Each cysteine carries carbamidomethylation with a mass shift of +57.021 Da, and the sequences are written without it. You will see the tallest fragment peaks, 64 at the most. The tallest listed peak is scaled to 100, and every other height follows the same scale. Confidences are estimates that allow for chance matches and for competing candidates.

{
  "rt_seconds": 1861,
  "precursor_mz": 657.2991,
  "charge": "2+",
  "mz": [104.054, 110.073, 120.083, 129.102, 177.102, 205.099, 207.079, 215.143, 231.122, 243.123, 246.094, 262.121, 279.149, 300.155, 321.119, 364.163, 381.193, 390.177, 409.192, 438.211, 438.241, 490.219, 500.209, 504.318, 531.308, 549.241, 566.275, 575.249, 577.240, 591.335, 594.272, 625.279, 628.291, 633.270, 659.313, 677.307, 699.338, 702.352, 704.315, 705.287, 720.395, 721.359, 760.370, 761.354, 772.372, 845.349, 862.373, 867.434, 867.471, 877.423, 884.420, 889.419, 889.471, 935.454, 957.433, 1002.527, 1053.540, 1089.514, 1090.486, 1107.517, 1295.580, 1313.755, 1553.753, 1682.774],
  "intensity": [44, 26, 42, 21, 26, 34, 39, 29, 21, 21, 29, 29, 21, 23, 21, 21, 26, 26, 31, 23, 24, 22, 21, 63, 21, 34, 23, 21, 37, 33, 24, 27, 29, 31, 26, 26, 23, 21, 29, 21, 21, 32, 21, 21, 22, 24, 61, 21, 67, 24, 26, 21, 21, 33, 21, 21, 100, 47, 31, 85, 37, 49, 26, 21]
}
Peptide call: GFGFGQGAGTLNMG (0.90)
Molecular formula: C57H84N16O18S | Mass error: -2.6 ppm | Explained intensity: 37% | Backbone bonds with an ion: 6 of 13
Assignments:
mz,ion
104.054,immonium M
120.083,immonium F
177.102,a(2)
205.099,b(2)
207.079,y(2)
262.121,b(3)
321.119,y(3)
381.193,a(4)
409.192,b(4)
566.275,a(6)
575.249,y(6)-NH3
577.240,b(6)-NH3
594.272,b(6)
633.270,b(7)-H2O
704.315,b(8)-H2O
705.287,b(8)-NH3
761.354,b(9)-H2O
862.373,b(10)-H2O
1089.514,b(12)-H2O
1090.486,b(12)-NH3
1107.517,b(12)

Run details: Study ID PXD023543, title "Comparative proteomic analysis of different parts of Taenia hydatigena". The sample derives from Taenia hydatigena. The study compares the proteomes of two parts of the larval cyst (Cysticercus tenuicollis) of the canine tapeworm Taenia hydatigena: the scolex (CS) and the cyst without the scolex (CWS). The cysts were collected from the mesentery of slaughtered sheep and profiled by label-free LC-MS/MS, with selected proteins validated by Western blotting. The sample was digested using trypsin. Note that the instrument was TripleTOF 5600.